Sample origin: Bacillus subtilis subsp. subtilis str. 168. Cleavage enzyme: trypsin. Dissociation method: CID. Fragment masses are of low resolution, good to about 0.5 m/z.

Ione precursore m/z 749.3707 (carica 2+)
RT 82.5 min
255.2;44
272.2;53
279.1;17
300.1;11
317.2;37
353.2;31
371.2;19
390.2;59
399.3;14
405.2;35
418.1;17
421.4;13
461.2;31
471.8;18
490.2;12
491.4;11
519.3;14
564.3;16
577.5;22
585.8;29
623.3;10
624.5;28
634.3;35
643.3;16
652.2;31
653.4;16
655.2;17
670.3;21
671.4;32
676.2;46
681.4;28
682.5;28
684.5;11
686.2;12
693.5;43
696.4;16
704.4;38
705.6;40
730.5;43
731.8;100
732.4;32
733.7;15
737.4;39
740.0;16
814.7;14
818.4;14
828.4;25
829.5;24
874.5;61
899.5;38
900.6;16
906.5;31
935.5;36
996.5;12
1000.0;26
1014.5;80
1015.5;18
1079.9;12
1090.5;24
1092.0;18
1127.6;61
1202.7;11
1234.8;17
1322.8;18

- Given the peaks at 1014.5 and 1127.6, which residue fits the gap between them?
  Here the gap is 113.1, a match for leucine or isoleucine (L/I) with its residue mass of 113.1.

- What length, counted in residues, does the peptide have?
  Residue count: 14.

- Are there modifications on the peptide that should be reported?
  Negative.

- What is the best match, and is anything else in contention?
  {"EQIIDAFGYAAGSR": "almost certain, 99%"}

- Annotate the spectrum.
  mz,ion
353.2,b3-H2O
371.2,b3
390.2,y4
461.2,y5
564.3,y11++
624.5,y6
670.3,b6
681.4,y7
828.4,y8
874.5,b8
899.5,y9
900.6,y9 13C
1014.5,y10
1015.5,y10 13C
1090.5,b10-H2O
1127.6,y11

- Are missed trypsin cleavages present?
  Count: 0.